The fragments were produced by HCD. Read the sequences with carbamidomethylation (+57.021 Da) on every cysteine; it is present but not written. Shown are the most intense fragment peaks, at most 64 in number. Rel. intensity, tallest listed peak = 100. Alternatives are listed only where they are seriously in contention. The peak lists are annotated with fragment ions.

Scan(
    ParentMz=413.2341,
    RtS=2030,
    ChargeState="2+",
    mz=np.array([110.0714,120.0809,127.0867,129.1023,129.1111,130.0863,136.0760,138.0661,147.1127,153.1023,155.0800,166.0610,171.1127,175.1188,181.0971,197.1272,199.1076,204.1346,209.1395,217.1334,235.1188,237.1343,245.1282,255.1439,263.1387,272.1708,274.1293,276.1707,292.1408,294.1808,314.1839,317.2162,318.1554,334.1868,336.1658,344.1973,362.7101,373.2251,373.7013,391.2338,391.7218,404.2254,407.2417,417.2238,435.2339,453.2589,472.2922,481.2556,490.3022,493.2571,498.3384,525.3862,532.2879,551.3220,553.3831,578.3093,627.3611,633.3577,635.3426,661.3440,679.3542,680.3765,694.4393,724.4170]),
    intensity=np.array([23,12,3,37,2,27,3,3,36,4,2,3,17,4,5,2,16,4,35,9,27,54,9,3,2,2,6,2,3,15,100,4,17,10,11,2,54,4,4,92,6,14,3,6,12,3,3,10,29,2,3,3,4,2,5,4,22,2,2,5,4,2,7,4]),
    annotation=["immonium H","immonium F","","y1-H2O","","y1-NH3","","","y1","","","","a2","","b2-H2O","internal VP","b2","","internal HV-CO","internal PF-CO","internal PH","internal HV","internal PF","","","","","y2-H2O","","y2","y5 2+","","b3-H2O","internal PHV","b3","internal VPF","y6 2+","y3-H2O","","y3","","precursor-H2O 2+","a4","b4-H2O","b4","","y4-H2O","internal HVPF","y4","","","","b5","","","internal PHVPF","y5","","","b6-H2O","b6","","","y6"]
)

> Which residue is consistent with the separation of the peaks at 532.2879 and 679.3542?
It works out to 147.0663, which fits phenylalanine (F) (residue mass 147.0684).

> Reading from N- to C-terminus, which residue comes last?
Lysine (K).

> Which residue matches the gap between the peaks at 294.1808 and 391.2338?
The spacing comes out at 97.0530. That corresponds to proline (P), residue mass 97.0528.

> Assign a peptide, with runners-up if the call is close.
* TPHVPFK	almost certain

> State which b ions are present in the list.
b2, b3, b4, b5 and b6.

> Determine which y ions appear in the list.
y1, y2, y3, y4, y5 and y6.

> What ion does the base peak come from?
m/z 314.1839, ion y5 2+, the last 5 residues (HVPFK), charge 2+.